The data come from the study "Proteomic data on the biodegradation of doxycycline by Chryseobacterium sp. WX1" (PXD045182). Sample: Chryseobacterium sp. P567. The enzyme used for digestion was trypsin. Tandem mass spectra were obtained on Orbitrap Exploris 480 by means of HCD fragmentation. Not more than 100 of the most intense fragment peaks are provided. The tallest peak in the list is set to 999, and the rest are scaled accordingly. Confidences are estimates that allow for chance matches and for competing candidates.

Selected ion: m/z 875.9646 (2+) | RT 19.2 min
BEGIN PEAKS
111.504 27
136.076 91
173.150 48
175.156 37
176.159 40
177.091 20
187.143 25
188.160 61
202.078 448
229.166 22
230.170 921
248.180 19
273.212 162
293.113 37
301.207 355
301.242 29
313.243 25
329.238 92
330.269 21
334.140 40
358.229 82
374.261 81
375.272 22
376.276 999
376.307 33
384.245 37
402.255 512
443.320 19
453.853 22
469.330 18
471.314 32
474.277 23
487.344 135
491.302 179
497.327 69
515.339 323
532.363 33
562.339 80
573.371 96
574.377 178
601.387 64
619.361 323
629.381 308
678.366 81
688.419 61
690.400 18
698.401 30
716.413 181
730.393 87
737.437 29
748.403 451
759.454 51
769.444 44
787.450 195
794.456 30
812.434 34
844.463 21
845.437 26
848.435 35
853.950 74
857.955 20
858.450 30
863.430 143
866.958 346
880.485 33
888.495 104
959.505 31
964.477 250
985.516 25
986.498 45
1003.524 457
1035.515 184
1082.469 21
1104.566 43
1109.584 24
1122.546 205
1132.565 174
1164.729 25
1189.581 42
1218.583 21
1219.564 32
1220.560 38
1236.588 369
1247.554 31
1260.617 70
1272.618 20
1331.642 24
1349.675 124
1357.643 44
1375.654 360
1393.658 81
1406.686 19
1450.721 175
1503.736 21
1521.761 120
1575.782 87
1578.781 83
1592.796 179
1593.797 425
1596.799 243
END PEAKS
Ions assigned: y1 = 376.276; intact tag = 230.170; b2 = 402.255; b8 = 1003.524; y5 = 748.403; y10 = 1236.588; b12 = 1375.654; b1 = 301.207; precursor-18^2 = 866.958; b3 = 515.339; y4 = 619.361; b4 = 629.381; y7 = 964.477; y9 = 1122.546; b6 = 787.450; y8 = 1035.515; b5 = 716.413; y2 = 491.302; y12 = 1450.721; b9 = 1132.565; a1 = 273.212; y6 = 863.430; a3 = 487.344; y11 = 1349.675; b7 = 888.495; y5-18 = 730.393; a2 = 374.261; y3 = 562.339; b11 = 1260.617; b3-18 = 497.327; a4 = 601.387; a5 = 688.419; a6 = 759.454; b8-17 = 986.498; b6-18 = 769.444; b12-18 = 1357.643; a9 = 1104.566; b10 = 1189.581; y10-17 M+1 = 1220.560; b2-18 = 384.245; y10-17 = 1219.564; b5-18 = 698.401; b8-18 = 985.516; y2-17 = 474.277; y10-18 = 1218.583
Peptide call: [TMT6plex]-ATINSATDEGADK[TMT6plex]
Certainty: 0.99
Other candidates: none
Mods: a TMT 6/10/11-plex tag on the N-terminus and a TMT 6/10/11-plex tag on K13 | Monoisotopic mass: 1749.9151 Da | Precursor error: -0.2 ppm | Bonds covered: 12 of 12